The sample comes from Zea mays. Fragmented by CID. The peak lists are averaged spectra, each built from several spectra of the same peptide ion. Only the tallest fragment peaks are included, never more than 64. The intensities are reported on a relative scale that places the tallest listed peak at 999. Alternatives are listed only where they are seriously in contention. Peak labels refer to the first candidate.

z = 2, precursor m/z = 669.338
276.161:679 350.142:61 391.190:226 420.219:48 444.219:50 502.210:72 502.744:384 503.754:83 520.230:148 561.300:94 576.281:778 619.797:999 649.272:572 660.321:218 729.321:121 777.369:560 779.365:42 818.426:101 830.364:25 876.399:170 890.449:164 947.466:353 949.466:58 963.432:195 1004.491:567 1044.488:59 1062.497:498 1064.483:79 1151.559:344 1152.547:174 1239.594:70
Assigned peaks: y2 +TR at 276.161; y4 +ED at 520.230; y5 +E at 649.272; y6 +K at 777.369; y7 +L at 890.449; y9 +GG at 1004.491; y9 2+ at 502.744; y10 +F at 1151.559; y10 2+ at 576.281; y11 2+ +S at 619.797; b4 at 391.190; b6 +GL at 561.300; b8 +KE at 818.426; b9 +E at 947.466; b10 +D at 1062.497; y4-H2O at 502.210; b10-H2O at 1044.488; p-H2O 2+ at 660.321; y10 13C at 1152.547
Ranked matches:
1. VSFGGLKEEDTR (high)
Modified residues: none
Formula: C57H92N16O21
Calculated monoisotopic mass: 1336.6623 Da
Order not shown by the fragments: T11-R12